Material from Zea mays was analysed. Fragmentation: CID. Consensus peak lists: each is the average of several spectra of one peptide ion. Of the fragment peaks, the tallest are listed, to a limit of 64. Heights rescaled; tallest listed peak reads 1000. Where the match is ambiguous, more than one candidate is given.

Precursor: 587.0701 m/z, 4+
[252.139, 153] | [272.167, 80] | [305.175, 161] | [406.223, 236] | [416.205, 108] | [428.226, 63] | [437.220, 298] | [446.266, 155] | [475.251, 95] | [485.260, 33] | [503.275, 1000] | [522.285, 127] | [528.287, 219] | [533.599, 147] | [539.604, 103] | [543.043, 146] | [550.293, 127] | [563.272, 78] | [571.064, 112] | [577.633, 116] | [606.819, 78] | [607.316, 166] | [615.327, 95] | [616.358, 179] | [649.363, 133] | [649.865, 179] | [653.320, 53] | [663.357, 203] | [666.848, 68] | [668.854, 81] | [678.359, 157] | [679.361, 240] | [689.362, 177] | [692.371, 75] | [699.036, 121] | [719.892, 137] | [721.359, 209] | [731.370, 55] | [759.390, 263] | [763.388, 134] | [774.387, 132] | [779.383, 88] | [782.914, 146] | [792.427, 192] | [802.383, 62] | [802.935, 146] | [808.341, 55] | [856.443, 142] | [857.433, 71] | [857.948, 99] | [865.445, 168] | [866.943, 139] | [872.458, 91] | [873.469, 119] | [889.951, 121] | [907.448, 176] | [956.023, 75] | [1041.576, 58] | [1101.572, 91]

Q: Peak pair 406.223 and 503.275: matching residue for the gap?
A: The step is 97.052; proline (P) has residue mass 97.053 and matches it.

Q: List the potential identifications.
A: LHWLQLLHFHIGSM(+15.99)IPTTGK (99%)

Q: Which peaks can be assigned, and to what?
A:
mz,ion
503.275,y5
437.220,b3
406.223,y4
528.287,b13^3
721.359,y13^2
663.357,b10^2
616.358,y6
689.362,y13-CH4SO^2
907.448,y9
865.445,b14^2
305.175,y3
678.359,b5
252.139,y5^2
782.914,b13-H2O^2
856.443,b14-H2O^2
719.892,b11^2
763.388,y7
550.293,b4
699.036,y18^3
889.951,y16-NH3^2
571.064,precursor-CH4SO^4
428.226,internal WLQ
1041.576,b8
485.260,y5-H2O

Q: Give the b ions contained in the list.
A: b3, b4, b5, b8, b10, b11, b13 and b14.